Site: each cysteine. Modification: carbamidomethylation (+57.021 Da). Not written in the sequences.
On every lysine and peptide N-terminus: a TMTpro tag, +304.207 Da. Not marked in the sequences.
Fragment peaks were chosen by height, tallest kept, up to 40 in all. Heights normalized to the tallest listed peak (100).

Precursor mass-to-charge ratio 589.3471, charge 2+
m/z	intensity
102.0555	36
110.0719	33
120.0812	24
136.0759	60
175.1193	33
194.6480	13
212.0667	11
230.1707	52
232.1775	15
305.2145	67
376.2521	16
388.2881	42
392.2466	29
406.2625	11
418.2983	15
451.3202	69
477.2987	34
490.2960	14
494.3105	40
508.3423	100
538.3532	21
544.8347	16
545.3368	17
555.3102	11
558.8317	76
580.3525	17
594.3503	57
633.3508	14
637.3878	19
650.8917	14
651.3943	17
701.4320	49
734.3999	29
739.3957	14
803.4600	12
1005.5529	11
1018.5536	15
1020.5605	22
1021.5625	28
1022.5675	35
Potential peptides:
1) GDGVLGISR (prob. 70%)
Peak annotations:
* 305.2145 = intact tag
* 701.4320 = y7
* 175.1193 = y1
* 545.3368 = y5
* 633.3508 = b4
* 803.4600 = b6

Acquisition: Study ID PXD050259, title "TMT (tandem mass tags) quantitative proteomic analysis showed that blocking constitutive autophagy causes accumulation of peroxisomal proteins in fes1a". The origin of the sample is Arabidopsis thaliana. The study asks how autophagy contributes to acquired thermotolerance in Arabidopsis lacking the HSP70 co-chaperone FES1a. atg7 and atg7 fes1a seedlings were heat-acclimated, exposed to lethal heat stress and allowed to recover for 24 h, with unstressed seedlings as controls, in three biological replicates. Proteomes were compared by TMT quantitative proteomics. Recorded for this sample: material: seedlings; medium: MS solid medium. Digestion was done with trypsin. For these measurements the instrument was Q Exactive HF and fragmentation was done by HCD.